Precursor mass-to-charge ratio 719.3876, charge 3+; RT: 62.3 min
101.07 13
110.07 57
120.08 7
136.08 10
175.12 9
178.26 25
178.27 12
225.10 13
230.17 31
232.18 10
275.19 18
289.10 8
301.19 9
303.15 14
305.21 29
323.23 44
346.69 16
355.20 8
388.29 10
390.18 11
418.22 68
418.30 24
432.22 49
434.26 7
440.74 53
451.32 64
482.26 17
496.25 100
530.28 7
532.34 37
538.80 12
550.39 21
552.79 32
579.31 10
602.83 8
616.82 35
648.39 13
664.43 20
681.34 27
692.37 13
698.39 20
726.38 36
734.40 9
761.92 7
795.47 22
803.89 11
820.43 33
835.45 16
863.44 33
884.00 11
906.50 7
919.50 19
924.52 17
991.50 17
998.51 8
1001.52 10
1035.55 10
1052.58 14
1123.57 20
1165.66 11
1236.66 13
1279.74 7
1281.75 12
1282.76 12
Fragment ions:
- 451.32: y1 +K(+304.21)
- 550.39: y2 +V
- 664.43: y3 +N
- 795.47: y4 +M
- 924.52: y5 +E
- 1052.58: y6 +Q
- 1165.66: y7 +L
- 579.31: b2 +(+304.21)-Q(-17.03)Y
- 726.38: b3 +F
- 863.44: b4 +H
- 432.22: b4(2+)
- 991.50: b5 +Q
- 496.25: b5(2+)
- 552.79: b6(2+) +L
- 616.82: b7(2+) +Q
- 681.34: b8(2+) +E
- 803.89: b10(2+) +MN
- 906.50: y5-H2O
- 1035.55: y6-NH3
- 698.39: a3
- 835.45: a4
- 101.07: immonium Q
- 110.07: immonium H
- 120.08: immonium F
- 136.08: immonium Y
- 305.21: intact tag
Proposed sequence: (+304.21)-Q(-17.03)YFHQLQEMNVK(+304.21)
How sure: 75%

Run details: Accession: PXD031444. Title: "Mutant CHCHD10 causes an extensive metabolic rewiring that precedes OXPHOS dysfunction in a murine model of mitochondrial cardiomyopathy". Derived from Mus musculus. The sample: material: heart. Proteins were digested with trypsin. Run on Orbitrap Fusion Lumos, fragmented with HCD.